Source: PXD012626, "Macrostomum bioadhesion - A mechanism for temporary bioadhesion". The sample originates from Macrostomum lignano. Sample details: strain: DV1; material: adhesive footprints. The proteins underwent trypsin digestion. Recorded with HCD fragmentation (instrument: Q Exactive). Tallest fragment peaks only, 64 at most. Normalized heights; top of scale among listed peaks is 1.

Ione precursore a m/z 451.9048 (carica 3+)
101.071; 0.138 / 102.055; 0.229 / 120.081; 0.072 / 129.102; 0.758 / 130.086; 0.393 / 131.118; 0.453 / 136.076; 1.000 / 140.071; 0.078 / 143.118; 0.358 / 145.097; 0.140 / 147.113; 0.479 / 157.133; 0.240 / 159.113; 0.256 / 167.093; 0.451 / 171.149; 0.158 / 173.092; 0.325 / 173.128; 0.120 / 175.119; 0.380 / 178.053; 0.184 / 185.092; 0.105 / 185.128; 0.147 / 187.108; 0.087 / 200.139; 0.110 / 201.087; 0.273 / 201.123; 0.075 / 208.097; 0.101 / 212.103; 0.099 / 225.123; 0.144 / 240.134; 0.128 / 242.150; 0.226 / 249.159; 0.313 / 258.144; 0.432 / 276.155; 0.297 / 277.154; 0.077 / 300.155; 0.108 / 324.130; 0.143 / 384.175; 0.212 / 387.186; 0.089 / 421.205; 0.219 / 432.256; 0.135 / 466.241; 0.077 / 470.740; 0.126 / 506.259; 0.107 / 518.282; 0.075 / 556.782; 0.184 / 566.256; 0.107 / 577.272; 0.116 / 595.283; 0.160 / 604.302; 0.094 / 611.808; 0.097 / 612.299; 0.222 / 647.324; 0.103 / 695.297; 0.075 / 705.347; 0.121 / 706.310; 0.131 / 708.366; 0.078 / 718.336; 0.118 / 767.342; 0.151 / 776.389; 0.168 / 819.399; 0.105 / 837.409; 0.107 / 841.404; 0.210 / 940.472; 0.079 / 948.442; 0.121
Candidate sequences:
  IQTAVH[Carbamidomethyl]EIEEK - probable
Modifications: carbamidomethylation on H6
Elemental formula: C58H96N16O21
Monoisotopic mass: 1352.6936 Da
Error: -0.8 ppm
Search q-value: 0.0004
Precursor neutral mass: 1352.693 Da
Residues the ladder does not order: I1-Q2, I8-E9
Annotated peaks: immonium Q at 101.071, immonium E at 102.055, y1-18 at 129.102, y1-17 at 130.086, y1 at 147.113, b2-17 at 225.123, b2 at 242.150, y2-18 at 258.144, y2 at 276.155, y3-18 at 387.186, y6^2+ at 421.205, internal TAVH[Carbamidomethyl] at 466.241, y7^2+ at 470.740, y8^2+ at 506.259, y4 at 518.282, y9^2+ at 556.782, internal H[Carbamidomethyl]EIE at 566.256, b10^2+ at 604.302, y10-18^2+ at 611.808, y10-17^2+ at 612.299, y5 at 647.324, b7-17 at 819.399, y6 at 841.404, y7 at 940.472